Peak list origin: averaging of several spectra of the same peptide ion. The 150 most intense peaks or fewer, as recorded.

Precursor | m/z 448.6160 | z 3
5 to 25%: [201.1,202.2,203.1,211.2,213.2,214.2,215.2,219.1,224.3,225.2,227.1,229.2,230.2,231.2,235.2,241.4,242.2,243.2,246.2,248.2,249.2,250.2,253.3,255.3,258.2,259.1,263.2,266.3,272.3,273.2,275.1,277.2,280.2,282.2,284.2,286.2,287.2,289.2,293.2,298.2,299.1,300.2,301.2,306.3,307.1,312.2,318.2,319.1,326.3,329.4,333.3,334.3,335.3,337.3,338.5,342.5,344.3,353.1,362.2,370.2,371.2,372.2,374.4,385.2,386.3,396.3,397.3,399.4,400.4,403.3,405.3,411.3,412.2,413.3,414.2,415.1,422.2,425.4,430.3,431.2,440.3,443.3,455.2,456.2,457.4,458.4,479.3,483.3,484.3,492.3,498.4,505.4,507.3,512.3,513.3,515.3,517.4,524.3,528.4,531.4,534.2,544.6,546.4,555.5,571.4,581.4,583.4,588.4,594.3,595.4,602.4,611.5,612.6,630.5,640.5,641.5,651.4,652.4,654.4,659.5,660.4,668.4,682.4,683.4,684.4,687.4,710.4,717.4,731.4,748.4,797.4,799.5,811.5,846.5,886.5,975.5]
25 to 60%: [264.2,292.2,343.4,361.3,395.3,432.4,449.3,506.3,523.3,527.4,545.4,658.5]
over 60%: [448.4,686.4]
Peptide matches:
1) KL[Label:13C(6)]LPSLYQL[Label:13C(6)]EK - 0.99
Modified residues: a heavy SILAC label on L2 and a heavy SILAC label on L9 | Calculated monoisotopic mass: 1342.8263 Da | Matched intensity: 30% | Cleavages seen: 7 of 10 | Order not fixed by the main ion series: K1-L2, L9-K11
Ions assigned:
y5+: 686.4
b5-H2O+: 527.4
b3+: 361.3
b5+: 545.4
y3+: 395.3
b6+: 658.5
y4-NH3+: 506.3
y4+: 523.3
b5-H2O++: 264.2
y5+ isotope: 687.4
y4-H2O+: 505.4
b6+ isotope: 659.5
b5-H2O+ isotope: 528.4
b4+: 458.4
b5+ isotope: 546.4
y6+: 799.5
b3+ isotope: 362.2
y3+ isotope: 396.3
y8++: 492.3
y4-NH3+ isotope: 507.3
y4+ isotope: 524.3
b7++: 411.3
y7+: 886.5
b2+: 248.2
y8-H2O++: 483.3

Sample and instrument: The sample analysed here came from Escherichia coli. Peptides were fragmented with HCD. Fragments were measured at unit resolution, so match them within 0.5 m/z.